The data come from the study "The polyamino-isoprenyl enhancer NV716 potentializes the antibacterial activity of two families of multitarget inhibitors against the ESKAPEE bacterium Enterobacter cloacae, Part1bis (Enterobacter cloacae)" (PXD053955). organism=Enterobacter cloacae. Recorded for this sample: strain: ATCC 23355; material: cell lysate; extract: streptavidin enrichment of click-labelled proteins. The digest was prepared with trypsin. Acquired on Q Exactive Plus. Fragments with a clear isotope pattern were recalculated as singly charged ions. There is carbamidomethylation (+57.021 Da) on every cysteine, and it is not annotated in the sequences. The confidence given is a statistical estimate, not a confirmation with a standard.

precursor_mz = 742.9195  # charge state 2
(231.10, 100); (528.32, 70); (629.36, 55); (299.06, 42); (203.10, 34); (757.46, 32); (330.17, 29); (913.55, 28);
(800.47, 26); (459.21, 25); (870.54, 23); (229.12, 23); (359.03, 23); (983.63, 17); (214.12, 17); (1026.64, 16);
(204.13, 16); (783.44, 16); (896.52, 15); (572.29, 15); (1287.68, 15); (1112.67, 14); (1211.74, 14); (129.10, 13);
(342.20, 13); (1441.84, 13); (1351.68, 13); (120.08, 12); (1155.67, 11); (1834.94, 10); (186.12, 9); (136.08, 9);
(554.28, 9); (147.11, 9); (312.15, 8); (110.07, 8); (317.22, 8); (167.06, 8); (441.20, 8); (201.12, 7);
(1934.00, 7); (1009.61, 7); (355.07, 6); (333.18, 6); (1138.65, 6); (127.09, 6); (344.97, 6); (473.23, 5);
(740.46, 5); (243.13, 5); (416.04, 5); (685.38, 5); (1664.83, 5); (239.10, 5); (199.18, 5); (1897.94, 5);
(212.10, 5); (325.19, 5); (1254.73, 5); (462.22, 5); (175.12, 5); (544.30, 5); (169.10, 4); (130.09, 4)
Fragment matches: [(147.11, "y1"), (204.13, "y2"), (317.22, "y3"), (528.32, "y5"), (629.36, "y6"), (800.47, "y7"), (913.55, "y8"), (1026.64, "y9"), (1155.67, "y10"), (231.10, "b2"), (330.17, "b3"), (459.21, "b4"), (572.29, "b5"), (685.38, "b6"), (129.10, "y1-H2O"), (130.09, "y1-NH3"), (186.12, "y2-H2O"), (783.44, "y7-NH3"), (896.52, "y8-NH3"), (1009.61, "y9-NH3"), (1138.65, "y10-NH3"), (312.15, "b3-H2O"), (441.20, "b4-H2O"), (554.28, "b5-H2O"), (203.10, "a2"), (544.30, "a5"), (201.12, "int EV-CO"), (212.10, "int PN"), (229.12, "int EV"), (243.13, "int EL"), (325.19, "int PNL"), (342.20, "int VEL")]
Best hit: TEVELLK[Carbamyl]TPNLGK
Certainty: 90%
Modifications: carbamylation on K7; Molecular formula: C65H113N17O22; Share of listed intensity explained: 63%; Cleavages seen: 10 of 12; From protein: DNA-directed RNA polymerase subunit alpha (rpoA, A0A094ZRS5); Protein's organism: Enterobacter cloacae; Precursor neutral mass: 1483.824 Da